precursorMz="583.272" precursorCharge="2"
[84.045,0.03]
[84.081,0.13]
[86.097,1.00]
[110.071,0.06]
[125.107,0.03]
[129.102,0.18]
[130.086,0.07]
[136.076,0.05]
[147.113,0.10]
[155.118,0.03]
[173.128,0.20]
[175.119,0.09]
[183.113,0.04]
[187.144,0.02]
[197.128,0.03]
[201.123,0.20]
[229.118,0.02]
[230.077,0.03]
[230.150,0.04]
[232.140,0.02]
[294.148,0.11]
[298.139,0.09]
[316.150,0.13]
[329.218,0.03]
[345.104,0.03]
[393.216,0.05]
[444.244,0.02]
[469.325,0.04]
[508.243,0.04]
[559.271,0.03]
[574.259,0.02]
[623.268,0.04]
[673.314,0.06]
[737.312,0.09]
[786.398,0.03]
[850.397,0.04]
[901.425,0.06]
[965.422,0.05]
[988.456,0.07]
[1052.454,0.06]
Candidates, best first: {"LSDLNDDVM(+15.99)K": 0.75, "ISDLNDDVM(+15.99)K": 0.25}
The sequence fits with Ile and with Leu.
Peak identities (first sequence):
- 84.081: imm K-17
- 86.097: imm L/I
- 129.102: y1-18
- 130.086: y1-17
- 147.113: y1
- 173.128: a2
- 183.113: b2-18
- 201.123: b2
- 229.118: int(DL)
- 230.077: int(ND)
- 230.150: y2-64
- 294.148: y2
- 298.139: b3-18
- 316.150: b3
- 329.218: y3-64
- 345.104: int(NDD)
- 393.216: y3
- 444.244: y4-64
- 508.243: y4
- 559.271: y5-64
- 623.268: y5
- 673.314: y6-64
- 737.312: y6
- 786.398: y7-64
- 850.397: y7
- 901.425: y8-64
- 965.422: y8
- 988.456: y9-64
- 1052.454: y9

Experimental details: Sample conditions: organism: SEM1b microbial consortium (Ruminiclostridium thermocellum, Coprothermobacter proteolyticus, Methanothermobacter thermautotrophicus and others); material: cells from culture; medium: spruce cellulose medium; time: 13 h. The digesting enzyme was trypsin. Note that the data were acquired on Q Exactive with HCD fragmentation.